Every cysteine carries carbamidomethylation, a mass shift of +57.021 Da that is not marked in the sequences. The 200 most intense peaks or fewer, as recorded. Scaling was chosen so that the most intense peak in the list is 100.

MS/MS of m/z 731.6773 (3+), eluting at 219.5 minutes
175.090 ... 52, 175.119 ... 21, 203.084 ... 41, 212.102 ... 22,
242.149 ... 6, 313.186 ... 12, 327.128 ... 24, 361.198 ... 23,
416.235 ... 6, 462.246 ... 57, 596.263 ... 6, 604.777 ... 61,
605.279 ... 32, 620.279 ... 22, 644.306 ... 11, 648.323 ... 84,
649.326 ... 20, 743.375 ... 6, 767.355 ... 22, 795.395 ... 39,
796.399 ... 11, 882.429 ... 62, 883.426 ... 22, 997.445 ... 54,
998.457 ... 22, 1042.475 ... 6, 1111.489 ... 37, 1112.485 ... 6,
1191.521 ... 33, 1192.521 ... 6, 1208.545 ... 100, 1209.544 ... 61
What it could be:
- AMAGLAEVAGNPNDSFWTWR | secure
PTMs: none | Calculated monoisotopic mass: 2192.0109 Da | Share of listed intensity explained: 94% | Bond coverage: 12 of 19 | Protein match: Formimidoylglutamate deiminase (hutF, Q88CZ3) | Residues: 63-82 | Protein's organism: Pseudomonas putida | Measured neutral mass: 2192.010 Da | Residues whose order the peaks leave open: A1-M2, A3-E7, A9-N11
Fragment annotation: 1208.545 y9 | 648.323 y4 | 882.429 y6 | 1209.544 y9 isotope | 604.777 y9++ | 462.246 y3 | 997.445 y7 | 175.090 a2 | 203.084 b2 | 795.395 y5 | 1111.489 y8 | 1191.521 y9-NH3 | 605.279 y9++ isotope | 327.128 int PND | 361.198 y2 | 883.426 y6 isotope | 212.102 int NP | 998.457 y7 isotope | 175.119 y1 | 649.326 y4 isotope | 313.186 int AGLA | 796.399 y5 isotope | 644.306 b7 | 242.149 int AGL | 1192.521 y9-NH3 isotope | 596.263 y9-NH3++ | 1112.485 y8 isotope | 743.375 b8

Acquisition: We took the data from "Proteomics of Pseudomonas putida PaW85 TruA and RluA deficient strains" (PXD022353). Origin (species): Pseudomonas putida KT2440. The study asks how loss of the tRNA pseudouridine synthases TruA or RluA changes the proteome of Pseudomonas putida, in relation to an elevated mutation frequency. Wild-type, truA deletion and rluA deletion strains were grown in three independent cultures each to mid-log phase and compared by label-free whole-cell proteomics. Experimental condition: strain: PaW85 (KT2440 isogenic); material: whole cells; genotype: rluA deletion; medium: M9 glucose + casamino acids; time: mid-log phase. The digestion used trypsin. The experiment used LTQ Orbitrap XL as its mass spectrometer.